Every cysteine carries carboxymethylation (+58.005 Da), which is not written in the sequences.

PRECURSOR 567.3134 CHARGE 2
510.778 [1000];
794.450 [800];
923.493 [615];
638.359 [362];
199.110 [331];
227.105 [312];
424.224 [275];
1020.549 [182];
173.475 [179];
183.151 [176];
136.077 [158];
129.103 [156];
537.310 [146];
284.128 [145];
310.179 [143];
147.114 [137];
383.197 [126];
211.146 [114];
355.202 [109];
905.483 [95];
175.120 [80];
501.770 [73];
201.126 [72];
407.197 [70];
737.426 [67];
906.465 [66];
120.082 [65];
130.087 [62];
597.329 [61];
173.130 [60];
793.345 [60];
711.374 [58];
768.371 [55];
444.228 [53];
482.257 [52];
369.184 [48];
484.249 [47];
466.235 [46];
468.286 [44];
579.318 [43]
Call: LPEGVTINYK
Reliability: confident
Share of listed intensity explained: 87%
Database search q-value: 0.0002
Measured neutral mass: 1132.612 Da
Order taken from the database: none
Peak annotations: y1-H2O = 129.103, y1-NH3 = 130.087, immonium Y = 136.077, y1 = 147.114, VT-CO internal = 173.130, a2 = 183.151, PE-CO internal = 199.110, VT internal = 201.126, b2 = 211.146, PE internal = 227.105, PEG internal = 284.128, y2 = 310.179, PEGV internal = 383.197, y3-NH3 = 407.197, y3 = 424.224, y9-H2O^2 = 501.770, y9^2 = 510.778, y4 = 537.310, b6-H2O = 579.318, b6 = 597.329, y5 = 638.359, y6 = 737.426, y7 = 794.450, y8-H2O = 905.483, y8-NH3 = 906.465, y8 = 923.493, y9 = 1020.549

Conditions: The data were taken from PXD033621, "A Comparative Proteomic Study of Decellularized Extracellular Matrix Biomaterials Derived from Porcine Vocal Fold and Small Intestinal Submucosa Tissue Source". The biological material was derived from Sus scrofa. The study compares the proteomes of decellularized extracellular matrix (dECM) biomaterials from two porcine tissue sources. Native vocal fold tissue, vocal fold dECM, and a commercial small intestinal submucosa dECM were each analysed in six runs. Sample conditions: material: small intestinal submucosa; treatment: decellularized (commercial). Protease for the digest: trypsin. Mass spectrometer: Orbitrap Fusion.